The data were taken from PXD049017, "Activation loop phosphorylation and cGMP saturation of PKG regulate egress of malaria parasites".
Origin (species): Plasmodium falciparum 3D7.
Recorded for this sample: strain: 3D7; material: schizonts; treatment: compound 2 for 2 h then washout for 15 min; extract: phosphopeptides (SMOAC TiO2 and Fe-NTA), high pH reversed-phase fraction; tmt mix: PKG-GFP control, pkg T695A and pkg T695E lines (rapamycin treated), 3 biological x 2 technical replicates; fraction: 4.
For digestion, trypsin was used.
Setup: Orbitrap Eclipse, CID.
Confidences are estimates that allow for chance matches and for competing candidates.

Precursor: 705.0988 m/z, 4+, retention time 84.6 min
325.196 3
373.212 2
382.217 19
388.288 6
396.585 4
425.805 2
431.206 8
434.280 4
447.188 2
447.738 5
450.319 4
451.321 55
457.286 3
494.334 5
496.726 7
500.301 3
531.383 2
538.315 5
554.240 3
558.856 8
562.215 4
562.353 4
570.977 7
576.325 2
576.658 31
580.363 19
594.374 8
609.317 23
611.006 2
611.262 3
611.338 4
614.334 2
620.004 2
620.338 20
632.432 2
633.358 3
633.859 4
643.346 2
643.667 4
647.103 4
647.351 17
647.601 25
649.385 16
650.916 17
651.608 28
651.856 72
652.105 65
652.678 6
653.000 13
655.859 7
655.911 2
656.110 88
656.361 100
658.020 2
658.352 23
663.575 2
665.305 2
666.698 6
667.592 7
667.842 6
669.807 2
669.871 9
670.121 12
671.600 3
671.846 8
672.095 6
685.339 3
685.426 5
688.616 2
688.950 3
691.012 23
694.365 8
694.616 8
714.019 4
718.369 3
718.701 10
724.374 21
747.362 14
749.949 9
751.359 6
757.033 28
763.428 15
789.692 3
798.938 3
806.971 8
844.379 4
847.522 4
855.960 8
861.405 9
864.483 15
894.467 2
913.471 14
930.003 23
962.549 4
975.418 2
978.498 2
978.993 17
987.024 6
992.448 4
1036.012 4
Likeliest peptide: (tmtpro)-IK(tmtpro)HEAIS(ph)ENDMNS(ph)EK(tmtpro), probability 99%
Mods: a TMTpro tag on the N-terminus, a TMTpro tag on K2, phosphorylation on S7, phosphorylation on S13 and a TMTpro tag on K15; Molecular formula: C95[13C]21H194N24[15N]6O43P2S; Matched intensity: 37%; Cleavages seen: 12 of 14; Protein: Uncharacterized protein (PF3D7_0504800, C0H4C4); Precursor neutral mass: 2816.366 Da
Fragment assignments:
mz,ion
325.20,y3-H3PO4++
382.22,y4-H3PO4++
396.59,b5+++
425.81,b2++
431.21,y4++
434.28,b6+++
447.74,y5-H3PO4++
451.32,y1
494.33,b3++
496.73,y5++
554.24,y6++
558.86,b4++
562.35,y2-H2O
570.98,b9+++
580.36,y2
594.37,b5++
609.32,b10+++
611.26,y7++
649.39,y3-H3PO4
650.92,b6++
653.00,b11+++
685.43,b7-H3PO4++
691.01,b12+++
747.36,y3
749.95,b8-H3PO4++
763.43,y4-H3PO4
789.69,b14+++
798.94,b8++
806.97,b9-H3PO4++
844.38,y4-NH3
855.96,b9++
861.41,y4
864.48,b10-H3PO4++
894.47,y5-H3PO4
913.47,b10++
930.00,b11-H3PO4++
975.42,y5-NH3
978.99,b11++
987.02,b12-H3PO4++
992.45,y5
1036.01,b12++